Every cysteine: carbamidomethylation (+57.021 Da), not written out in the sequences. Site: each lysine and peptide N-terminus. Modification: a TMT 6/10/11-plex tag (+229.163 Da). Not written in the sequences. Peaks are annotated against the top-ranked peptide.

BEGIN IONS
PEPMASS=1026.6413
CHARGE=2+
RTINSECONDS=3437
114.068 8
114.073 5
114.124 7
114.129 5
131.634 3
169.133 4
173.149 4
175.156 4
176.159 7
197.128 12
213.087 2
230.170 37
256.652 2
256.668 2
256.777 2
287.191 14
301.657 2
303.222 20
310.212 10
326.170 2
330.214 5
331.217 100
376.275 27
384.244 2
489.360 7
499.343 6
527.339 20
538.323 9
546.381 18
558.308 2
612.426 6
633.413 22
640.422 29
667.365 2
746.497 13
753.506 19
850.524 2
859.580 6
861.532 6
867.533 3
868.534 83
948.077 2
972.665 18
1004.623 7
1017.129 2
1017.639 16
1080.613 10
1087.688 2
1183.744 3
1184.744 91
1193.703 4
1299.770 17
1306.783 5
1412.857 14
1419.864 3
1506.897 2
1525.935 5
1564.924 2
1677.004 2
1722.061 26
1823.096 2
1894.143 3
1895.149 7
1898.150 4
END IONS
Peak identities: b1 (331.217), y9 (1184.744), b6 (868.534), whole tag (230.170), b4 (640.422), y1 (376.275), y14 (1722.061), y4 (633.413), b3 (527.339), a1 (303.222), b5 (753.506), y3 (546.381), y7 (972.665), y10 (1299.770), parent-H2O²⁺ (1017.639), y11 (1412.857), y5 (746.497), internal PV (197.128), internal PVI (310.212), b8 (1080.613), internal PVILD (538.323), y2 (489.360), y6 (859.580), y14²⁺ (861.532), a3 (499.343), a4 (612.426), b10 (1306.783), y12 (1525.935), b9 (1193.703), internal PV-CO (169.133), b11 (1419.864), internal LDP (326.170), internal DP (213.087), y8 (1087.688), b6-H2O (850.524), b14 (1677.004), b12 (1506.897)
Proposed sequence: TPVILDPDLLLSGLK
Certainty: 99%
PTMs: only the fixed ones | Elemental formula: C90[13C]8H168N18[15N]2O26 | Theoretical neutral mass: 2051.2648 Da | Error: +1.6 ppm | Intensity explained: 86% | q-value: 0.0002 | Protein: Type III pantothenate kinase (coaX, A0ABX6NI80) | Measured neutral mass: 2051.268 Da

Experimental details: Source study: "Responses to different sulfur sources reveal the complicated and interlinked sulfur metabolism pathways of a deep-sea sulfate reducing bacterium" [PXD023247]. Origin (species): Oceanidesulfovibrio marinus. The protease here was trypsin. Instrument: Q Exactive Plus; fragmentation: HCD.